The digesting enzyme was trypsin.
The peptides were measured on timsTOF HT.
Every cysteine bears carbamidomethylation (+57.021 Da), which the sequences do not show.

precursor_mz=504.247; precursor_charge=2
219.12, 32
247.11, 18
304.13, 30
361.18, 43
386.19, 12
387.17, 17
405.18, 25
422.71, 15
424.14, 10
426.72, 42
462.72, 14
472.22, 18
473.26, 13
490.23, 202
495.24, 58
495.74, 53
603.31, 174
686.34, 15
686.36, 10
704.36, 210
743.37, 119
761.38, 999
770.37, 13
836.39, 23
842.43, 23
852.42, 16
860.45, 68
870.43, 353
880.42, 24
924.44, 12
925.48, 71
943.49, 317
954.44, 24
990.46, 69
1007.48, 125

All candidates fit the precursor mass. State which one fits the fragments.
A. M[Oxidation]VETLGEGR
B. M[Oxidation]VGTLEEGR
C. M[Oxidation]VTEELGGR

B. Counting the matched b and y ions gives 4 for A, 9 for B and 3 for C.

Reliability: almost certain
Ions assigned: 219.12 is a2; 247.11 is b2; 304.13 is b3; 361.18 is y3; 387.17 is b4-H2O; 405.18 is b4; 490.23 is y4; 495.24 is precursor-H2O(2+); 495.74 is precursor-NH3(2+); 603.31 is y5; 686.34 is y6-H2O; 704.36 is y6; 743.37 is y7-H2O; 761.38 is y7; 842.43 is y8-H2O; 860.45 is y8; 1007.48 is precursor